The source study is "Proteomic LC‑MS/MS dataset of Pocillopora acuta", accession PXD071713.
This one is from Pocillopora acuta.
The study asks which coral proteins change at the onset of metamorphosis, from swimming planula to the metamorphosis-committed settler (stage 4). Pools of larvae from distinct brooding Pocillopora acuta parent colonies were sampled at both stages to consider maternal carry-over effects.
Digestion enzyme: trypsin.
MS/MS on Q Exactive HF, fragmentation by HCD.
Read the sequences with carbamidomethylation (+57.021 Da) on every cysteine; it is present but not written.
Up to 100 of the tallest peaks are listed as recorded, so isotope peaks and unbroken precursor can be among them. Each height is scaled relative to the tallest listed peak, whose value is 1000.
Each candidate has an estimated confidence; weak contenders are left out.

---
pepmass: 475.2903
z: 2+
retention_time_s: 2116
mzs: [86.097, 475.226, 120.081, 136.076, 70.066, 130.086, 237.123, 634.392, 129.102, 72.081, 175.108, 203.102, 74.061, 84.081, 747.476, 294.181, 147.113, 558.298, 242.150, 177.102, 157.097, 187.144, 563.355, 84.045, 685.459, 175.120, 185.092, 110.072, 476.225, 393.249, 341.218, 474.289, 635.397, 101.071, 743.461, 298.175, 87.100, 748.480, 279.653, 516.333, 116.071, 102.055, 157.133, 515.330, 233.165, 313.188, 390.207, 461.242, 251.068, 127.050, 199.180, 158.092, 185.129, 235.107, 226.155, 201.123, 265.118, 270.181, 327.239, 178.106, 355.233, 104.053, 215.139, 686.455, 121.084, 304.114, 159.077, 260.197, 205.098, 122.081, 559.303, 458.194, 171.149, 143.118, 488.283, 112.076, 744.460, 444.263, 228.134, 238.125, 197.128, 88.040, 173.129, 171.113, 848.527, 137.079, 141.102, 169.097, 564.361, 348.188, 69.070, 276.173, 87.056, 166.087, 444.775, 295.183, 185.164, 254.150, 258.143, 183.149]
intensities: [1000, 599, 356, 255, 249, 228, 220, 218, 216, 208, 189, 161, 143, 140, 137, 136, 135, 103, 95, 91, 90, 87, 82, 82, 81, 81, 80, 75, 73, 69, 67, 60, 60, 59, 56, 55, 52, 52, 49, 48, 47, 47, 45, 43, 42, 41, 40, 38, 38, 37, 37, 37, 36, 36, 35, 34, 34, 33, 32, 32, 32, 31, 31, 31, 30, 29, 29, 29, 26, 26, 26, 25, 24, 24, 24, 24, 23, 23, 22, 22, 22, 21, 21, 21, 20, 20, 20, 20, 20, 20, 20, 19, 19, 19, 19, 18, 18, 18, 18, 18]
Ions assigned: 74.06 [a1], 84.05 [imm(Q-NH3)], 84.08 [imm(K-NH3)], 86.10 [imm(L/I)], 87.10 [imm(L/I)+i], 101.07 [imm(Q)], 129.10 [y1-H2O], 130.09 [y1-NH3], 136.08 [imm(Y)], 137.08 [imm(Y)+i], 147.11 [y1], 237.12 [a2], 238.13 [a2+i], 260.20 [y2], 265.12 [b2], 313.19 [internal LQA], 685.46 [y6], 848.53 [y7]
Peptide: TYLQALLK [almost certain, 98%]
Molecular formula: C45H76N10O12 | Error: +1.7 ppm | Bonds covered: 4 of 7 | Observed mass: 948.566 Da | Order not shown by the fragments: L3-L6